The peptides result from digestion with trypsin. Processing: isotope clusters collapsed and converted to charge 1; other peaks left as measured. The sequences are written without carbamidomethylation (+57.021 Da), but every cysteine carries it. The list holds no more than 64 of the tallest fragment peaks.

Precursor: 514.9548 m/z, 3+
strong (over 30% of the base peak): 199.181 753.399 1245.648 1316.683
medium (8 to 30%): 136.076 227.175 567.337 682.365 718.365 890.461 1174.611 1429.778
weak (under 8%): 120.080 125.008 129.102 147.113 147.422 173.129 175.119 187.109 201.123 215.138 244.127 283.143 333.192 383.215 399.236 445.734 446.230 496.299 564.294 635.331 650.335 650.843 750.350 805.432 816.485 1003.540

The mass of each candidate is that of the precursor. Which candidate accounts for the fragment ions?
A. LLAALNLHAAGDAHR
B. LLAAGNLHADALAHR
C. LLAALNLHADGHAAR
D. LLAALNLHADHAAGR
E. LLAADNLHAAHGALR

B
b and y ions matched in the spectrum: 7 for A, 14 for B, 6 for C, 6 for D and 7 for E.

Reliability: 0.99
Explained peaks: y1 175.119 | a2 199.181 | b2 227.175 | y3 383.215 | y8^2 445.734 | y4 496.299 | y5 567.337 | y13-NH3^2 650.335 | y13-NH3^2 isotope 650.843 | y6 682.365 | y7 753.399 | y8 890.461 | y9 1003.540 | y11 1174.611 | y12 1245.648 | y13 1316.683 | y14 1429.778